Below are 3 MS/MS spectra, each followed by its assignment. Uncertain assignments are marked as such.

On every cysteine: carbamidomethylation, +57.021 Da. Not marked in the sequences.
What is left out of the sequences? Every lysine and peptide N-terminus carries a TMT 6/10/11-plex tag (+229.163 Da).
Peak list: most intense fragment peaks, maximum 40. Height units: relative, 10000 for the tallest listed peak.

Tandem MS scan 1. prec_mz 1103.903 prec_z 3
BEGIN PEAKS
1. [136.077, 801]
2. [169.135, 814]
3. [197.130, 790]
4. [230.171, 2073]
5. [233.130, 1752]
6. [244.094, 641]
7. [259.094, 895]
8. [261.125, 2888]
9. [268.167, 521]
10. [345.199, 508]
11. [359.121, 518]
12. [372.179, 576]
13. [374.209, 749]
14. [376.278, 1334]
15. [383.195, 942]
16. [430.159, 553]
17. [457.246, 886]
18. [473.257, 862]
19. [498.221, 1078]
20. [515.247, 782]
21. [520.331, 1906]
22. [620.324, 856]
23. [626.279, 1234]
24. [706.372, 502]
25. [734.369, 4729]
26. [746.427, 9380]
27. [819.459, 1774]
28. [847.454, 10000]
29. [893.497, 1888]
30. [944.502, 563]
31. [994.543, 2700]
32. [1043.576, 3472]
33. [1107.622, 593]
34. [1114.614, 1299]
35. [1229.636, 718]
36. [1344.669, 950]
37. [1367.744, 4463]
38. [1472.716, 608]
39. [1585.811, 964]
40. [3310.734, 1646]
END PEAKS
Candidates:
1) DQFNLPVADDQLEEVPYITFPEGSK (low)
2) DQFNIPVADDQLEEVPYITFPEGSK (low)
The I/L forms fit the peaks equally well.
Measured neutral mass: 3308.687 Da
Ions assigned (best match): 376.278 [y1]; 520.331 [y3]; 746.427 [y5]; 893.497 [y6]; 994.543 [y7]; 1107.622 [y8]; 1367.744 [y10]; 345.199 [b1]; 473.257 [b2]; 620.324 [b3]; 734.369 [b4]; 847.454 [b5]; 944.502 [b6]; 1043.576 [b7]; 1114.614 [b8]; 1229.636 [b9]; 1344.669 [b10]; 1472.716 [b11]; 1585.811 [b12]; 706.372 [a4]; 819.459 [a5]; 169.135 [internal PV-CO]; 197.130 [internal PV]; 233.130 [internal PY-CO]; 244.094 [internal DQ]; 259.094 [internal EE]; 261.125 [internal PY]; 268.167 [internal PVA]; 359.121 [internal DDQ]; 372.179 [internal LEE]; 374.209 [internal PYI]; 383.195 [internal PVAD]; 430.159 [internal ADDQ]; 498.221 [internal PVADD]; 626.279 [internal PVADDQ]; 136.077 [immonium Y]; 230.171 [whole tag]

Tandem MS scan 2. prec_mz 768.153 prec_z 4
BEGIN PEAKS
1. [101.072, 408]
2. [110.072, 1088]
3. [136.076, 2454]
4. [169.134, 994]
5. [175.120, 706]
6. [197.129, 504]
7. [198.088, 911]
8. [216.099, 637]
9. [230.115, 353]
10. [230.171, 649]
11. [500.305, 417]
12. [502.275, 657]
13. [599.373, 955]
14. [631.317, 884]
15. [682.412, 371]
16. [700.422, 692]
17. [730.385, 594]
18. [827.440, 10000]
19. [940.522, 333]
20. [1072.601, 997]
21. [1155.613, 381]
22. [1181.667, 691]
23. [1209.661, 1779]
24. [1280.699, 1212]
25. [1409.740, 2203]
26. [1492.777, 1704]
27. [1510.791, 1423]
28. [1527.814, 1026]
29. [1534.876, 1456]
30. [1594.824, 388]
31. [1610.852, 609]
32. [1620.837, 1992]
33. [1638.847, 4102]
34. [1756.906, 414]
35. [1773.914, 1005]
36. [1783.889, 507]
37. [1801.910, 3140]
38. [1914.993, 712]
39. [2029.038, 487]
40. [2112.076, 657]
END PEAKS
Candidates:
1) VNGVTQPFHAETQYINTIPVEQQAR (very high)
Matched intensity: 93%
Measured neutral mass: 3068.583 Da
Ions assigned: 175.120 [y1]; 502.275 [y4]; 631.317 [y5]; 730.385 [y6]; 827.440 [y7]; 940.522 [y8]; 1155.613 [y10]; 500.305 [b3]; 599.373 [b4]; 700.422 [b5]; 1072.601 [b8]; 1209.661 [b9]; 1280.699 [b10]; 1409.740 [b11]; 1510.791 [b12]; 1638.847 [b13]; 1801.910 [b14]; 1914.993 [b15]; 2029.038 [b16]; 682.412 [b5-H2O]; 1492.777 [b12-H2O]; 1620.837 [b13-H2O]; 1783.889 [b14-H2O]; 2112.076 [b17-H2O]; 1181.667 [a9]; 1610.852 [a13]; 1773.914 [a14]; 169.134 [internal PV-CO]; 197.129 [internal PV]; 198.088 [internal NT-H2O]; 216.099 [internal NT]; 230.115 [internal TQ]; 101.072 [immonium Q]; 110.072 [immonium H]; 136.076 [immonium Y]; 230.171 [whole tag]

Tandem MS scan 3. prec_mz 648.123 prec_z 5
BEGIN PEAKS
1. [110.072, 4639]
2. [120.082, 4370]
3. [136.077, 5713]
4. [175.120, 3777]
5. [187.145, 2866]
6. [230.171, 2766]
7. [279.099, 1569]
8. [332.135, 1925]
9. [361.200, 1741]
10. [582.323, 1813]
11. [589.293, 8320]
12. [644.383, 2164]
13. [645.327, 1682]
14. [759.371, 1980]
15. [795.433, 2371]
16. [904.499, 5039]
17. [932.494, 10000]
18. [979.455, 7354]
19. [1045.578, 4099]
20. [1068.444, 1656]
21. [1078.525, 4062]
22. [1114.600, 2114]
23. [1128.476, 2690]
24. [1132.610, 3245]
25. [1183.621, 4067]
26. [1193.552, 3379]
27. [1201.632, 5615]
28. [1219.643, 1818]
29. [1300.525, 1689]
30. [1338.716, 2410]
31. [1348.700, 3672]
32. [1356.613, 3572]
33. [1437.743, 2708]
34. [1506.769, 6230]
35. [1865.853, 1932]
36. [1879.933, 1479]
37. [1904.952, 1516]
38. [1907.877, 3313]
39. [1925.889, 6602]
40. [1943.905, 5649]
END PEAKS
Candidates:
1) HTNVGGHISSFASAATLYDVGYNHFWR (very high)
Matched intensity: 66%
Measured neutral mass: 3235.579 Da
Ions assigned: 175.120 [y1]; 361.200 [y2]; 645.327 [y4]; 759.371 [y5]; 979.455 [y7]; 1078.525 [y8]; 1193.552 [y9]; 1356.613 [y10]; 582.323 [b3]; 795.433 [b6]; 932.494 [b7]; 1045.578 [b8]; 1132.610 [b9]; 1219.643 [b10]; 1437.743 [b12]; 1114.600 [b9-H2O]; 1201.632 [b10-H2O]; 1348.700 [b11-H2O]; 1506.769 [b13-H2O]; 904.499 [a7]; 279.099 [internal YD]; 110.072 [immonium H]; 120.082 [immonium F]; 136.077 [immonium Y]; 230.171 [whole tag]

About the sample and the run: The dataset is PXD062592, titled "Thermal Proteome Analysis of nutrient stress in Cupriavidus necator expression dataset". Species sampled: Cupriavidus necator H16. Protease for the digest: trypsin. The instrument used was Q Exactive. Charge deconvolution was applied to those fragments whose charge was readable.